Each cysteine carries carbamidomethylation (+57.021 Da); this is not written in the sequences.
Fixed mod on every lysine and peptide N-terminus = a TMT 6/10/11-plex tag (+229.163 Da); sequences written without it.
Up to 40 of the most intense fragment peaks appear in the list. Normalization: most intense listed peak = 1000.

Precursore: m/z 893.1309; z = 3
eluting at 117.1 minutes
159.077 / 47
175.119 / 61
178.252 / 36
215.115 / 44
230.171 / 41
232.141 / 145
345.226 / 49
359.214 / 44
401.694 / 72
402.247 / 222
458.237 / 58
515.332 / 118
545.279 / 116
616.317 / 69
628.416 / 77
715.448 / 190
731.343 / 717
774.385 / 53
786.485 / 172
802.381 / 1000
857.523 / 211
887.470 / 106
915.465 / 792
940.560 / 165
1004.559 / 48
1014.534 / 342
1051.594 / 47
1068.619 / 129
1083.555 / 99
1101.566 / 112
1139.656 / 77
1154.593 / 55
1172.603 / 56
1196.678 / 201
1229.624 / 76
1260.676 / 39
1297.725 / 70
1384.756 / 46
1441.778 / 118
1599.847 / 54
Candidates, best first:
1) EGEADALVSAGSTGAQM(ox)AASLLGLGR	99%
Modified residues: oxidation on M17; Formula: C108[13C]4H190N31[15N]O41S; Calculated mass: 2676.3591 Da; Intensity explained: 97%; Protein match: Phosphate acyltransferase (plsX, B8FRS7); Residues: 90-115; Protein's organism: Desulfitobacterium hafniense; Observed mass: 2676.371 Da
Peaks accounted for: 175.119: y1; 232.141: y2; 345.226: y3; 402.247: y4; 515.332: y5; 628.416: y6; 715.448: y7; 786.485: y8; 857.523: y9; 1004.559: y10; 1260.676: y13; 359.214: b1; 545.279: b3; 616.317: b4; 731.343: b5; 802.381: b6; 915.465: b7; 1014.534: b8; 1101.566: b9; 1172.603: b10; 1229.624: b11; 215.115: y2-17; 940.560: y10-64; 1068.619: y11-64; 1139.656: y12-64; 1196.678: y13-64; 1297.725: y14-64; 1384.756: y15-64; 1441.778: y16-64; 1599.847: y18-64; 1083.555: b9-18; 1154.593: b10-18; 774.385: a6; 887.470: a7; 159.077: SA internal; 230.171: whole tag

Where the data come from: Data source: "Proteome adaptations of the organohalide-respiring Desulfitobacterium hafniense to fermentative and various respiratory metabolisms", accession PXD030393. Sample: Desulfitobacterium hafniense DCB-2. Recorded for this sample: strain: DCB-2; material: cells; extract: OFF-Gel peptide fraction; fraction: 01. The sample was digested using trypsin. Setup: Orbitrap Fusion Lumos, HCD.